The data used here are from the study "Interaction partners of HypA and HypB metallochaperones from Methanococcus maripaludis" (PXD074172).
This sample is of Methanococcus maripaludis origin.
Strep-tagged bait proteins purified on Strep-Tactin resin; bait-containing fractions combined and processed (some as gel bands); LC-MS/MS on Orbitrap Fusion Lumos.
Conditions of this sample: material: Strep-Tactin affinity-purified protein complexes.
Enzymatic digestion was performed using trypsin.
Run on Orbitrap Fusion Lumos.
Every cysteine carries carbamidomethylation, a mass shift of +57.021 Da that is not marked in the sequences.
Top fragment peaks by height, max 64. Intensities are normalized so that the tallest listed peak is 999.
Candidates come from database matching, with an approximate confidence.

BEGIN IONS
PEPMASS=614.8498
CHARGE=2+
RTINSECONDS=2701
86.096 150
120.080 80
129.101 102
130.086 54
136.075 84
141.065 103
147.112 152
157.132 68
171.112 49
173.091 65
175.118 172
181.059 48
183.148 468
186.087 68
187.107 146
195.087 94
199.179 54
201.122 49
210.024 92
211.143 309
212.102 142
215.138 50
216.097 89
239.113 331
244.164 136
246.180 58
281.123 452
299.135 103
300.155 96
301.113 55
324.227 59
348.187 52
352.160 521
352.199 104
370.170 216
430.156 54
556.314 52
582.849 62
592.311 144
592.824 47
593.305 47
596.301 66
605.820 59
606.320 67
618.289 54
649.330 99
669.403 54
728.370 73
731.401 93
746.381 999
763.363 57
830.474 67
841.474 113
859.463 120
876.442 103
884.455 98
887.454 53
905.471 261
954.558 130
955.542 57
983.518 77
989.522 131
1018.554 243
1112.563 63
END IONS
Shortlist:
1) PLLGQEM(ox)VVVK: 99%
Calculated monoisotopic mass: 1227.6897 Da; Precursor mass error: -3.8 ppm; Share of listed intensity explained: 28%; Bond coverage: 5 of 10; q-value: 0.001; From protein: S-layer protein (slp, Q6M088); Location: 252-262; Species: Methanococcus maripaludis; Precursor neutral mass: 1227.685 Da; Peptide ends: one end was not made by the enzyme; Order not shown by the fragments: P1-L2, G4-V8
Peak annotations: 183.148 -> a2, 211.143 -> b2, 905.471 -> y8, 1018.554 -> y9, 147.112 -> y1, 86.096 -> imm. L/I, 954.558 -> y9-CH4SO, 841.474 -> y8-CH4SO, 129.101 -> y1-H2O, 884.455 -> b8, 983.518 -> b9, 582.849 -> precursor-CH4SO++, 324.227 -> b3, 246.180 -> y2, 130.086 -> y1-NH3, 887.454 -> y8-H2O